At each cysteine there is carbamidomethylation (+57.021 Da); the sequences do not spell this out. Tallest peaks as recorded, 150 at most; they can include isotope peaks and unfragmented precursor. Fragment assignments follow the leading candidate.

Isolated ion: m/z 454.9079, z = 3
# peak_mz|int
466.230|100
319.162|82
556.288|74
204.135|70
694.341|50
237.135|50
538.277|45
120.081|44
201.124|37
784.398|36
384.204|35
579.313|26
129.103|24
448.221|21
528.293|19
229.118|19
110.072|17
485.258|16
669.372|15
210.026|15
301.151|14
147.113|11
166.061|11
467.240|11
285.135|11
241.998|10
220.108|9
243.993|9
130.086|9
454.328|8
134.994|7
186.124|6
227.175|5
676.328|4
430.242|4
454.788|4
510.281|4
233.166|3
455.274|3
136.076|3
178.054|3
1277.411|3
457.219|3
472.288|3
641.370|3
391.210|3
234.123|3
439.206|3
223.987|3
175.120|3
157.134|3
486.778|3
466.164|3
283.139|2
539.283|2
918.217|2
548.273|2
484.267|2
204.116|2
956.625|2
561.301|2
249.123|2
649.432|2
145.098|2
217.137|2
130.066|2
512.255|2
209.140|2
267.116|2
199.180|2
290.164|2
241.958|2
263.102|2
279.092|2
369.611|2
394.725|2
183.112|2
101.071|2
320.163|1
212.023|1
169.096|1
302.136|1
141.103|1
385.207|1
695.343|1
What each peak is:
- y(1) +K, 147.113
- y(2) +G, 204.135
- y(3) +N[Deamidated], 319.162
- y(4) +F, 466.230
- y(5) +I, 579.313
- y(5)(2+), 290.164
- y(6) +D, 694.341
- b(2) +VH, 237.135
- b(3) +F, 384.204
- b(5) +TA, 556.288
- b(6) +I, 669.372
- b(7) +D, 784.398
- y(1)-H2O, 129.103
- y(1)-NH3, 130.086
- y(2)-H2O, 186.124
- y(3)-H2O, 301.151
- y(3)-NH3, 302.136
- y(4)-H2O, 448.221
- y(6)-H2O, 676.328
- b(4)-H2O, 467.240
- b(4)-H2O(2+), 234.123
- b(5)-H2O, 538.277
- a(2), 209.140
- a(5), 528.293
- int. ID-CO, 201.124
- int. ID, 229.118
- int. FT, 249.123
- int. FN[Deamidated], 263.102
- int. HF, 285.135
- int. FTA, 320.163
- int. HFTA, 457.219
- immonium H, 110.072
- immonium F, 120.081
- b(3) iso1, 385.207
- b(5)-H2O iso1, 539.283
- y(6) iso1, 695.343
Putative peptide: VHFTAIDIFN[Deamidated]GK
Confidence: firm, 99%
Mods: deamidation on N10
Molecular formula: C64H95N15O18
Calculated mass: 1361.6980 Da
Error: +2.9 ppm
Matched intensity: 82%
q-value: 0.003
Precursor neutral mass: 1361.702 Da

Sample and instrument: The biological source of the sample is Acanthamoeba castellanii str. Neff. Experimental condition: strain: Neff; material: purified mature cyst walls. Proteolysis was carried out with trypsin.